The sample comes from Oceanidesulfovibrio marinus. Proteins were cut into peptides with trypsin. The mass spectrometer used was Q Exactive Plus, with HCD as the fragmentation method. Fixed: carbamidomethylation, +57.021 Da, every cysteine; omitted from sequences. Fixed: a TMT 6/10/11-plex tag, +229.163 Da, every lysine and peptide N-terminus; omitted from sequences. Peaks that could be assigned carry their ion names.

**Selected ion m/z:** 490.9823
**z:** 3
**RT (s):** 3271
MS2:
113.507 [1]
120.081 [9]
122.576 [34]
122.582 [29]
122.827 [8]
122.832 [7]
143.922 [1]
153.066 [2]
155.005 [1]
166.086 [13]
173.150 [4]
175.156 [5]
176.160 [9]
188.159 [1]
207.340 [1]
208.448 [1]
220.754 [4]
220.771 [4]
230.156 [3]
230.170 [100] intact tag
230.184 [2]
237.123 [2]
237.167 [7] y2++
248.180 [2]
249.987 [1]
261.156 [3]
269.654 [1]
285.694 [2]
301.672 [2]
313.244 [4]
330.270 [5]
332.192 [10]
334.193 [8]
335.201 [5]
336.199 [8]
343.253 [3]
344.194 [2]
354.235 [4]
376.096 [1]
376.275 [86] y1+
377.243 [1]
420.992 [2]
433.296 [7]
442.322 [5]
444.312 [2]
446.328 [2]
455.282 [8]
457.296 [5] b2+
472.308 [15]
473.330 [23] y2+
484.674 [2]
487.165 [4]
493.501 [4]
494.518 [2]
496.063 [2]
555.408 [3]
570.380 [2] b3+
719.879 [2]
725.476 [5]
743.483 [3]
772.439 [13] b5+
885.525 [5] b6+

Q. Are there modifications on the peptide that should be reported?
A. No, there is none to report.

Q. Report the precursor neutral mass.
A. The m/z less the proton mass (1.00728), all multiplied by 3, is 1469.925 Da.

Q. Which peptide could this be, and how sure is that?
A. {"NILSDLLPK": "secure, 98%"}

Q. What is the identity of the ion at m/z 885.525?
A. The peak at m/z 885.525 is the ion b6+, which here means the first 6 residues (NILSDL), charge 1+.

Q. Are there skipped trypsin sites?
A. No missed sites.